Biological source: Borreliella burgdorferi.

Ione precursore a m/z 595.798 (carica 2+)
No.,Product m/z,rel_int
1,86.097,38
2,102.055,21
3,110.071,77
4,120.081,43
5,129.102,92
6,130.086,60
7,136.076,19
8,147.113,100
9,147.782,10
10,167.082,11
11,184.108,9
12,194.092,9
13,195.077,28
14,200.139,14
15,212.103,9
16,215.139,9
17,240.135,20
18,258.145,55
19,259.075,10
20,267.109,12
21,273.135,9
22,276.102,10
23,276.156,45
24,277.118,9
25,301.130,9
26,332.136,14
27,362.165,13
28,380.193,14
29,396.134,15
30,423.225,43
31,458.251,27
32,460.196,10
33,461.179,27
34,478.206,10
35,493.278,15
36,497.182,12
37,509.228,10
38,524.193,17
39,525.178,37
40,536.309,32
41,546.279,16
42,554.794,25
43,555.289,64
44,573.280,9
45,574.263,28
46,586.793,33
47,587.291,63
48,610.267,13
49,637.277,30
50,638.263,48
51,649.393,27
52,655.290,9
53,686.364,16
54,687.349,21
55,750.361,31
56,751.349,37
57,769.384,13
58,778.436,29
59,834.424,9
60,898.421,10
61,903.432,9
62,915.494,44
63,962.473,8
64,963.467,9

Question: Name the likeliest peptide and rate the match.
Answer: QM(ox)HEILFEK
Confidence: high

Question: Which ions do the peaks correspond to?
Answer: y1 = 147.113 | y2 = 276.156 | y3 = 423.225 | y4 = 536.309 | y5 = 649.393 | y6 = 778.436 | y7 = 915.494 | y7++ = 458.251 | b2 = 276.102 | b5 = 655.290 | y1-H2O = 129.102 | y1-NH3 = 130.086 | y2-H2O = 258.145 | b2-CH4SO = 212.103 | b2-NH3 = 259.075 | b3-NH3 = 396.134 | b4-CH4SO = 478.206 | b4-H2O = 524.193 | b4-NH3 = 525.178 | b5-H2O = 637.277 | b5-NH3 = 638.263 | b6-H2O = 750.361 | b6-NH3 = 751.349 | b7-NH3 = 898.421 | precursor-H2O++ = 586.793 | int(HE) = 267.109 | int(FE) = 277.118 | int(HEI) = 380.193 | int(HEIL) = 493.278 | immonium L/I = 86.097 | immonium E = 102.055 | immonium H = 110.071 | immonium F = 120.081

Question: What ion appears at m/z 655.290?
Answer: The ion b5 gives the peak at m/z 655.290; it corresponds to the first 5 residues (QMHEI), charge 1+.

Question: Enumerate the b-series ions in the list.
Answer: b2 and b5.